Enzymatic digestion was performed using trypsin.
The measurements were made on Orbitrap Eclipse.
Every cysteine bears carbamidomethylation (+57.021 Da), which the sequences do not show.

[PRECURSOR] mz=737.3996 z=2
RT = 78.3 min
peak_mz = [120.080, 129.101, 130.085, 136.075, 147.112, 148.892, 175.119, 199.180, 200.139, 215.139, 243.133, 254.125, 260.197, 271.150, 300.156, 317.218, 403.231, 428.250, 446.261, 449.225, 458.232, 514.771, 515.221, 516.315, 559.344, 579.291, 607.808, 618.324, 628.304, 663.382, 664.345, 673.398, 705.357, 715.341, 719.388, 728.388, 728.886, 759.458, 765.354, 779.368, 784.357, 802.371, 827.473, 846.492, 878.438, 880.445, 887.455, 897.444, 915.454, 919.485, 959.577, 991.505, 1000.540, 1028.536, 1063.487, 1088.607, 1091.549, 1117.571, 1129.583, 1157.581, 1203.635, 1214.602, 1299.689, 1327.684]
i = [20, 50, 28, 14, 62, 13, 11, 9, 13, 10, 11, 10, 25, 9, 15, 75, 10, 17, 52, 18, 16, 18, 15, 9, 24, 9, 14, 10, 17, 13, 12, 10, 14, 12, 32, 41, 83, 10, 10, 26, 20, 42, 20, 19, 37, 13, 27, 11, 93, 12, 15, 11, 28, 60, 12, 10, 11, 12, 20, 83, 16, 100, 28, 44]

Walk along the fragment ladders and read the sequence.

Converting the precursor at m/z 737.3996 (2+) to neutral mass gives 1472.785 Da.

Here is the y series, read from the C-terminus and starting from water plus a proton (19.018):
y1 147.112: +128.094 = K
y2 260.197: +113.085 = L/I
y3 317.218: +57.021 = G
y4 446.261: +129.043 = E
y5 559.344: +113.083 = L/I
y7 759.458: +200.114 = possibly L/I + S, or T + V (order not shown)
y8 846.492: +87.034 = S
y9 959.577: +113.085 = L/I
y11 1203.635: +244.058 = possibly D + E (order not shown)
From the final y ion to the full peptide (MH+): 270.16 = possibly N + R (order not shown)

We read the b series from the N-terminus, starting from a proton (1.007):
b2 271.150: +270.143 = possibly N + R (order not shown)
b4 515.221: +244.071 = possibly D + E, or M(+15.99) + P (order not shown)
b5 628.304: +113.083 = L/I
b6 715.341: +87.037 = S
b7 802.371: +87.030 = S
b8 915.454: +113.083 = L/I
b9 1028.536: +113.082 = L/I
b10 1157.581: +129.045 = E
b11 1214.602: +57.021 = G
b12 1327.684: +113.082 = L/I
Remaining mass between the last b ion and MH+ - H2O: 128.10 = K

Combined: (270.143 Da)(244.071 Da)LSSLLEGLK. These steps give only the mass of each gap. I and L are not distinguished.

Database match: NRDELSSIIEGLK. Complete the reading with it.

270.143 = NR (calculated 270.144)
244.071 = DE (calculated 244.070)
Peptide mass: 1472.783 Da (calculated).

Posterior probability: 99%
Fragment ions:
- 1214.602: b11
- 915.454: b8
- 728.886: precursor-NH3 2+
- 1157.581: b10
- 317.218: y3
- 147.112: y1
- 1028.536: b9
- 446.261: y4
- 129.101: y1-H2O
- 1327.684: b12
- 802.371: b7
- 728.388: precursor-H2O 2+
- 130.085: y1-NH3
- 1000.540: a9
- 1299.689: a12
- 887.455: a8
- 260.197: y2
- 559.344: y5
- 1129.583: a10
- 784.357: b7-H2O
- 846.492: y8
- 449.225: b8-H2O 2+
- 514.771: b9 2+
- 628.304: b5
- 428.250: y4-H2O
- 1203.635: y11
- 458.232: b8 2+
- 959.577: y9
- 515.221: b4
- 607.808: b11 2+
- 664.345: b12 2+
- 715.341: b6
- 243.133: int. EL
- 897.444: b8-H2O
- 215.139: int. EL-CO
- 254.125: b2-NH3
- 759.458: y7
- 271.150: b2
- 579.291: b10 2+
Probably co-isolated: LGEHNIDVLEGNEQFINAAK (3+), giving b3 300.156, y4 403.231, y5 516.315, y6 663.382, b7 779.368, b8 878.438, y10 1091.549